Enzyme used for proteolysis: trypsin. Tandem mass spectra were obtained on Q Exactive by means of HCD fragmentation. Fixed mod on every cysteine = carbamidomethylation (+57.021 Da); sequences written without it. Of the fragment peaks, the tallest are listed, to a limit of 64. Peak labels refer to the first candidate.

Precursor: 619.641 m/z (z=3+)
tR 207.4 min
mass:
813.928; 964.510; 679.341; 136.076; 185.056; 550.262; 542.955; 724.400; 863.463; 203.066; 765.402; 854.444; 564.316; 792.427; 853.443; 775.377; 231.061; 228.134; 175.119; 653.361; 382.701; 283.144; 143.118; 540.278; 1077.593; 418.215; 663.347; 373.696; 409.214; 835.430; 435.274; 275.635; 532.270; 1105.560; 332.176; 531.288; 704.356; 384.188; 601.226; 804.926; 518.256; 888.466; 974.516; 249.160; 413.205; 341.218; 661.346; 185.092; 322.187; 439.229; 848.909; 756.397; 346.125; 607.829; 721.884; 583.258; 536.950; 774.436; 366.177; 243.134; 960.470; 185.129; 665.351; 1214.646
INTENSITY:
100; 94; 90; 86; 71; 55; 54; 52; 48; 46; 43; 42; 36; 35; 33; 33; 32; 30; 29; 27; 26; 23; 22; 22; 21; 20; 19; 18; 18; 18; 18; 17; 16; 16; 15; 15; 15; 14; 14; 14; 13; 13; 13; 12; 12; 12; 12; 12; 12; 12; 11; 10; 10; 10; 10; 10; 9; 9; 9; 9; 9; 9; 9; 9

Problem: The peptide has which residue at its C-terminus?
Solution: Arginine (R)

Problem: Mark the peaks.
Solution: y1 (175.119), y2 (322.187), y3 (435.274), y4 (564.316), y5 (679.341), y6 (792.427), y7 (863.463), y8 (964.510), y9 (1077.593), y10 (1214.646), y10++ (607.829), y12++ (721.884), y13++ (765.402), y14++ (813.928), y14+++ (542.955), b2 (231.061), y13-H2O++ (756.397), y14-H2O++ (804.926), a2 (203.066), internal-PS (185.092), internal-AI (185.129), internal-EL (243.134), internal-LDH (366.177), internal-DPSL (413.205), internal-PSLDH (550.262), internal-PSLDHI (663.347)

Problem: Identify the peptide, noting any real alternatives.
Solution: DDPSLDHITAIDELFR (99%)